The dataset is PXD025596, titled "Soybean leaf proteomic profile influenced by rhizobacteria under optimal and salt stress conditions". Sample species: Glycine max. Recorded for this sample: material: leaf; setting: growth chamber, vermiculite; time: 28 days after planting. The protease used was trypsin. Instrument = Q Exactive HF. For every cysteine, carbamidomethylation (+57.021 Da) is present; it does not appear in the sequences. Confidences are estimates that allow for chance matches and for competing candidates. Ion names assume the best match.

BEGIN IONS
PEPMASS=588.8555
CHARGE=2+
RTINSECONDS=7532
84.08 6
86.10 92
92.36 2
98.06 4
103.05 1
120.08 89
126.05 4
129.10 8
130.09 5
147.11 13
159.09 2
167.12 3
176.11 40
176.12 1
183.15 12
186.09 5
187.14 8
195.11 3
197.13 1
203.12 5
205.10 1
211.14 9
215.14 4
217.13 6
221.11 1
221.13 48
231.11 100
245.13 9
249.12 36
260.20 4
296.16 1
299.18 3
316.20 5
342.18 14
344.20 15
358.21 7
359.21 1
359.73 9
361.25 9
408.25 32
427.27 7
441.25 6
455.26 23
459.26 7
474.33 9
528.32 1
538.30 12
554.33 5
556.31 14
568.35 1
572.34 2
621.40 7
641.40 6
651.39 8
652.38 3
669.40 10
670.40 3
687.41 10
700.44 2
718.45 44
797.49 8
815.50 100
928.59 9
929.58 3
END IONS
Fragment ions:
- 147.11: y_1 +K
- 260.20: y_2 +L
- 361.25: y_3 +T
- 474.33: y_4 +L
- 621.40: y_5 +F
- 718.45: y_6 +P
- 359.73: y_6²⁺
- 815.50: y_7 +P
- 408.25: y_7²⁺
- 928.59: y_8 +L
- 249.12: b_2 +FT
- 459.26: b_4 +LP
- 556.31: b_5 +P
- 129.10: y_1-H2O
- 130.09: y_1-NH3
- 700.44: y_6-H2O
- 797.49: y_7-H2O
- 231.11: b_2-H2O
- 344.20: b_3-H2O
- 441.25: b_4-H2O
- 538.30: b_5-H2O
- 221.13: a_2
- 528.32: a_5
- 167.12: int(PP-CO)
- 183.15: int(LP-CO)
- 187.14: int(TL-CO)
- 195.11: int(PP)
- 197.13: int(TL-H2O)
- 211.14: int(LP)
- 215.14: int(TL)
- 217.13: int(PF-CO)
- 245.13: int(PF)
- 342.18: int(PPF)
- 358.21: int(PFL)
- 455.26: int(LPPF)
- 669.40: int(PPFLTL)
- 84.08: immonium K-NH3
- 86.10: immonium L/I
- 120.08: immonium F
Possible sequences:
#1 FTLPPFLTLK	high
Modified residues: none | Chemical formula: C60H93N11O13 | Precursor error: +0.9 ppm | Intensity explained: 86% | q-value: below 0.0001